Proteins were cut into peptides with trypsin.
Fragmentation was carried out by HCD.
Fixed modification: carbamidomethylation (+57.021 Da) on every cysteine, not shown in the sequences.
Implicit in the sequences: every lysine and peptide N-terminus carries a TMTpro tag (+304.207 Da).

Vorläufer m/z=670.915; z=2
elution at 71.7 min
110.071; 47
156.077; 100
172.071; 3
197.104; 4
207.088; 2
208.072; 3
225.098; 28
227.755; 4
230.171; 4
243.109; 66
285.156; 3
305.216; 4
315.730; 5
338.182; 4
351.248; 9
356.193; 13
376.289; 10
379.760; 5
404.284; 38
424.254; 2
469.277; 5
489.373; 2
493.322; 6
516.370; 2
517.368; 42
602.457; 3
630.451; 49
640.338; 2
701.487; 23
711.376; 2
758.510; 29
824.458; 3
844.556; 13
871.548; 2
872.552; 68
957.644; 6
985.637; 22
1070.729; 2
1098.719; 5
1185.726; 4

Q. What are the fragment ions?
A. {"156.077": "y1", "872.552": "b6", "243.109": "y2", "630.451": "b3", "110.071": "Imm-H", "517.368": "b2", "404.284": "b1", "758.510": "b5", "225.098": "y2-H2O", "701.487": "b4", "985.637": "b7", "844.556": "a6", "356.193": "y3", "376.289": "a1", "957.644": "a7", "1098.719": "b8", "469.277": "y4", "305.216": "whole tag", "338.182": "y3-H2O", "602.457": "a3", "172.071": "internal GN", "285.156": "internal GNL", "824.458": "y8", "711.376": "y7", "489.373": "a2", "1070.729": "a8", "640.338": "y6"}

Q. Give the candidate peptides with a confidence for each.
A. VILAGNLLSH
Estimated confidence: 99%
Not ruled out: nothing close

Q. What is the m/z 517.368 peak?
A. The m/z 517.368 peak is b2, meaning the first 2 residues (VI), charge 1+.

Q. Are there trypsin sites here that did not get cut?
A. The peptide contains none.